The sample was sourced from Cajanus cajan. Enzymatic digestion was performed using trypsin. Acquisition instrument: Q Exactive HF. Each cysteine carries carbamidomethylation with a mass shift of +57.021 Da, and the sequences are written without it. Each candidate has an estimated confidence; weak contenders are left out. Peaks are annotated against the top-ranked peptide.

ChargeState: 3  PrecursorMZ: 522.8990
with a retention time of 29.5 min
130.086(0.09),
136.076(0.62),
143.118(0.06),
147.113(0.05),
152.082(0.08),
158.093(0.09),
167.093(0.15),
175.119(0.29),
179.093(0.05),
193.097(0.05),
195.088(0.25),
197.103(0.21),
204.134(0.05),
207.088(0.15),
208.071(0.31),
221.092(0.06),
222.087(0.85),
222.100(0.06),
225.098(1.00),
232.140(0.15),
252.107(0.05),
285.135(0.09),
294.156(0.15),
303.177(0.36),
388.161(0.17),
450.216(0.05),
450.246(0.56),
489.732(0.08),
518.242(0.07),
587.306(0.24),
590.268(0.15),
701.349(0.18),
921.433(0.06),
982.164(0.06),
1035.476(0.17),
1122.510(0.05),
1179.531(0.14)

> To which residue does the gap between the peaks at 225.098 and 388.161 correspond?
The gap comes to 163.063. The residue that fits is tyrosine (Y), residue mass 163.063.

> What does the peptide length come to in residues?
Number of residues: 15.

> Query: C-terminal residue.
Arginine, written R.

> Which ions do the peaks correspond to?
136.076 Y immonium; 158.093 y_1-NH3; 175.119 y_1; 193.097 int. YG-CO; 197.103 a_2; 207.088 b_2-H2O; 221.092 int. YG; 225.098 b_2; 232.140 y_2; 252.107 int. NH; 285.135 int. HF; 294.156 y_5++; 303.177 y_3; 388.161 b_3; 450.246 y_4; 489.732 y_9++; 518.242 y_10++; 587.306 y_5; 590.268 y_12++; 701.349 y_6; 921.433 y_8; 1035.476 y_10; 1122.510 y_11; 1179.531 y_12

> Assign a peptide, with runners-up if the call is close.
SHYGSGGGYNHFAGR (confident)

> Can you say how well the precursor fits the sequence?
The error is -0.5 ppm relative to the theoretical m/z of 522.8993.

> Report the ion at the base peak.
It is b_2 at m/z 225.098: the first 2 residues (SH), charge 1+.